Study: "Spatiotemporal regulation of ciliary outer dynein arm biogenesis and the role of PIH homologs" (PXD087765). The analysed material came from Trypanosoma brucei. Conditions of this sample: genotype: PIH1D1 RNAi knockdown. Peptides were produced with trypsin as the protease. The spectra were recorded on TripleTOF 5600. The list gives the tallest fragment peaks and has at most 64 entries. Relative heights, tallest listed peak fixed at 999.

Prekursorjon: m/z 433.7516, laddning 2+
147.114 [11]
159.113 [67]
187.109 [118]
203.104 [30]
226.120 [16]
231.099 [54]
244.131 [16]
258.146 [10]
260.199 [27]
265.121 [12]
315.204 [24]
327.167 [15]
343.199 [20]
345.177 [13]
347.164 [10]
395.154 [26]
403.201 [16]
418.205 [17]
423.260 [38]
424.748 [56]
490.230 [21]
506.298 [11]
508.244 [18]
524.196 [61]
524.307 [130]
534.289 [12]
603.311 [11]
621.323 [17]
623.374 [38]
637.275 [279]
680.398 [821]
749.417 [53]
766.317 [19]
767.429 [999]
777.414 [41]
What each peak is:
147.114  y1
260.199  y2
423.260  y3
524.307  y4
623.374  y5
680.398  y6
767.429  y7
187.109  b2
244.131  b3
343.199  b4
506.298  y4-H2O
749.417  y7-H2O
226.120  b3-H2O
159.113  a2
315.204  a4
424.748  precursor-H2O 2+
258.146  internal GVT
265.121  internal TY
345.177  internal SGVT
Peptide: VSGVTYLK
Match probability: 0.99
Mods: none
Theoretical neutral mass: 865.4909 Da
Error: -2.6 ppm
Matched intensity: 79%
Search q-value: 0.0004
Protein: Glycerol-3-phosphate dehydrogenase [NAD(+)], glycosomal (GPD, P90593)
Taxon: Trypanosoma brucei
Measured neutral mass: 865.489 Da
Probable co-eluting peptide: TELEC[+45.9877]AR (2+), giving b2 231.099, y3 395.154, y4 524.196, y5 637.275, y6 766.317